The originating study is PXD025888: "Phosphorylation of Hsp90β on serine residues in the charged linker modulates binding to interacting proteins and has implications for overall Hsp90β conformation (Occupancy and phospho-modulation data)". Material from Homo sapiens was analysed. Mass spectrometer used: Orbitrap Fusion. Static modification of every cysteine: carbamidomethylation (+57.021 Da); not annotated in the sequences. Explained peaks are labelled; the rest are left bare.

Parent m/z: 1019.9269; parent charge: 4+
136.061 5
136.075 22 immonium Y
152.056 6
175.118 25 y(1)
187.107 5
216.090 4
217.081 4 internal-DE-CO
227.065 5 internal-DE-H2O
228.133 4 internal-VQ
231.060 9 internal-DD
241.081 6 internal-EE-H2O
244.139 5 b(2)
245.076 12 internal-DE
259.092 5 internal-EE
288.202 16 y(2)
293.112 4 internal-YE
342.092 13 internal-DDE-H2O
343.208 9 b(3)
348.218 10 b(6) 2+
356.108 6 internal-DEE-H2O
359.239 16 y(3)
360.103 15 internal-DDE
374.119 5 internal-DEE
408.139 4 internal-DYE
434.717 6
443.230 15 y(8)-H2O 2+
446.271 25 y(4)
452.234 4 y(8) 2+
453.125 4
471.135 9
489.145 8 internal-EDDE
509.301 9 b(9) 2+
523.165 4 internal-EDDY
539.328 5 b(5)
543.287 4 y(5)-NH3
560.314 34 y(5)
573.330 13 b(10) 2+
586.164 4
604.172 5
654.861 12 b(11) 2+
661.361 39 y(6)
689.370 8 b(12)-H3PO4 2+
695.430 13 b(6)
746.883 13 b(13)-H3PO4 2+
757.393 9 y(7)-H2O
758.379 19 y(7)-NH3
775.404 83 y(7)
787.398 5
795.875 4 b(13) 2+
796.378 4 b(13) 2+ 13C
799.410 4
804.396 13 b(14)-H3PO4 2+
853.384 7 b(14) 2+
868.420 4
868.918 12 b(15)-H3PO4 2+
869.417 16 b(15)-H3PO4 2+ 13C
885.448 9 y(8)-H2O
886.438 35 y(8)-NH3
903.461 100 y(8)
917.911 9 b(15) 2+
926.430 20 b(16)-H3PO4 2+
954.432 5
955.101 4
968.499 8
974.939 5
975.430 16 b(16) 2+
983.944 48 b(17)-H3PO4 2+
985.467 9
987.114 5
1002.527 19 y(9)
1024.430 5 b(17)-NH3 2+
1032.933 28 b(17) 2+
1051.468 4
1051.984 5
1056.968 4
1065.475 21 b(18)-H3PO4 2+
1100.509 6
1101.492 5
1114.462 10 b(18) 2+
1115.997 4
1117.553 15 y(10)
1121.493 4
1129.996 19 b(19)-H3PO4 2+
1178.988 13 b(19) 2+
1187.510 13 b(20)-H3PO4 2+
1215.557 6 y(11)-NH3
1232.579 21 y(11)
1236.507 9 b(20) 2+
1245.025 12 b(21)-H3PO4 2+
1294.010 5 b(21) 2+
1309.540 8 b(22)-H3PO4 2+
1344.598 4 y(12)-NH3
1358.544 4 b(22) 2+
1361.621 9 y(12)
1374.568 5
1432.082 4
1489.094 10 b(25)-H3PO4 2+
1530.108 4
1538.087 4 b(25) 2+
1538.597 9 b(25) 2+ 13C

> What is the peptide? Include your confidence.
SRVPVRPPQQYS[Phospho]DDEDDYEDDEEDDVQNTNSALR (prob. 99%)

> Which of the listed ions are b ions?
b2, b3, b5, b6, b9, b10, b11, b13, b14, b15, b16, b17, b18, b19, b20, b21, b22 and b25.

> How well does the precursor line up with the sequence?
The calculated value is m/z 1019.9280, and the resulting error is -1.1 ppm.

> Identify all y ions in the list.
y1, y2, y3, y4, y5, y6, y7, y8, y9, y10, y11 and y12.